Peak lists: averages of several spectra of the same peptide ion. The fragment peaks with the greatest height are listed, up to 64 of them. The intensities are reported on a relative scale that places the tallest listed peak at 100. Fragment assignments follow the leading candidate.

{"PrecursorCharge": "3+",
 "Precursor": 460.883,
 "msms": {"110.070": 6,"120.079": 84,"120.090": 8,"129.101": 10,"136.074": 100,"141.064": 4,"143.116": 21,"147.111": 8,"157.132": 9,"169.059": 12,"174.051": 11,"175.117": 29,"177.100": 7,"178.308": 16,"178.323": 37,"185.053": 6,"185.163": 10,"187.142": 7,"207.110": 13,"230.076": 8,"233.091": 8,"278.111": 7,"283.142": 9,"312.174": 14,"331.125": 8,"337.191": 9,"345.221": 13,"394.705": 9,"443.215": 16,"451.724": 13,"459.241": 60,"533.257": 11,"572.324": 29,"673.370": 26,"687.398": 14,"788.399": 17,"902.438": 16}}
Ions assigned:
y1	175.117
y2	312.174
y3	459.241
y4	572.324
y5	673.370
y5^2+	337.191
y6	788.399
y6^2+	394.705
y7	902.438
y7^2+	451.724
y8^2+	533.257
b2	169.059
a2	141.064
int(NN(deam))	230.076
int(YN)	278.111
int(NN(deam)T)	331.125
imm(H)	110.070
imm(F)	120.079
imm(Y)	136.074
Best match: E(pyro)GFYNN(deam)TIFHR
Estimated confidence: firm, 98%
PTMs: cyclisation to pyroglutamate on E1 and deamidation on N6
Calculated mass: 1379.6258 Da
Source protein: Peptidyl-prolyl cis-trans isomerase B (ppiB, P23869)
Order not shown by the fragments: E1-G2

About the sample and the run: Organism(s): Escherichia coli. Ion dissociation was performed by HCD.